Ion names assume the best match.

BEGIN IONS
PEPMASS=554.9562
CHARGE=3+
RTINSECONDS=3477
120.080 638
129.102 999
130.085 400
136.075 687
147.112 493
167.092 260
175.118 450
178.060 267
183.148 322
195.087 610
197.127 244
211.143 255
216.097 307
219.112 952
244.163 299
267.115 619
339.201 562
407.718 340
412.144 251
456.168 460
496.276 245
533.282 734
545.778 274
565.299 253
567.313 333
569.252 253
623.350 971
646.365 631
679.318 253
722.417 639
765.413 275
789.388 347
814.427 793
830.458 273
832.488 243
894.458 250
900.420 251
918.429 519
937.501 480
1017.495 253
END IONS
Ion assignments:
147.112  y1 +K
789.388  y7
918.429  y8 +E
1017.495  y9 +V
195.087  b2 +GH
533.282  b5 +PIQ
646.365  b6 +I
129.102  y1-H2O
130.085  y1-NH3
900.420  y8-H2O
167.092  a2
339.201  int(PIQ)
120.080  imm F
Potential peptides: {"GHPIQIVEAGEHTFK": "high"}
Share of listed intensity explained: 38%
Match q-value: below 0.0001
Source protein: ATL (MEDL_2902, A0A8S3PUR0)
Position in protein: 18-32
Residues the ladder does not order: G1-H2, P3-Q5, A9-F14

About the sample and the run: Sample source (organism): Mytilus edulis. Experimental condition: material: digestive gland mitochondria; extract: phosphoprotein enrichment; treatment: normoxic control. The digest was prepared with trypsin. The peptides were measured on Q Exactive.